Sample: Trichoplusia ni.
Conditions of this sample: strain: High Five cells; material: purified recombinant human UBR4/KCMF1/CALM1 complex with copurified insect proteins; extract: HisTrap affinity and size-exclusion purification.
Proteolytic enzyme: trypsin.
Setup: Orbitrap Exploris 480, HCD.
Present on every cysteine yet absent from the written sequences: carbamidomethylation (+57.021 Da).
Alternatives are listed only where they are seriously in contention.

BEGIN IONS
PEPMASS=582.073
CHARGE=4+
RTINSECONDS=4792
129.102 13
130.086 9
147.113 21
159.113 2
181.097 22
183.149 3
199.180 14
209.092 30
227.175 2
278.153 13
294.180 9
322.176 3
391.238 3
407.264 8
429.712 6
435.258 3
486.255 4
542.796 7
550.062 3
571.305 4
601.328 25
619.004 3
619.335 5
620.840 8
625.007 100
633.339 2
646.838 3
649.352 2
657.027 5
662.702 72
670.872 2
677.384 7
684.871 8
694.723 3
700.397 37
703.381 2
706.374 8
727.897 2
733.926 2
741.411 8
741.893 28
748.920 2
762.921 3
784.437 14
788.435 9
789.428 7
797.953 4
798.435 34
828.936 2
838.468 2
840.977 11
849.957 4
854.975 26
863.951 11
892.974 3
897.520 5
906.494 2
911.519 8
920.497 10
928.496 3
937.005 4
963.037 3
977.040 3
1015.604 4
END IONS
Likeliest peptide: EPIIASTNRGRDLIGVQNLMK
Estimated confidence: 99%
Alternatives: none in contention
Molecular formula: C99H173N31O31S
Backbone bonds with an ion: 10 of 20
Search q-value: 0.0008
Protein's organism: Trichoplusia ni
Measured neutral mass: 2324.263 Da
Residues whose order the peaks leave open: E1-P2, S6-D12, G15-V16, Q17-N18
Identified fragments: 147.113 -> y1, 278.153 -> y2, 391.238 -> y3, 633.339 -> y5, 789.428 -> y7, 1015.604 -> y9, 601.328 -> y16+++, 937.005 -> y17++, 625.007 -> y17+++, 662.702 -> y18+++, 700.397 -> y19+++, 129.102 -> y1-H2O, 130.086 -> y1-NH3, 892.974 -> y16-NH3++, 928.496 -> y17-NH3++, 209.092 -> b2-H2O, 322.176 -> b3-H2O, 435.258 -> b4-H2O, 646.838 -> b12-H2O++, 703.381 -> b13-H2O++, 788.435 -> b15-H2O++, 199.180 -> int. II-CO, 227.175 -> int. II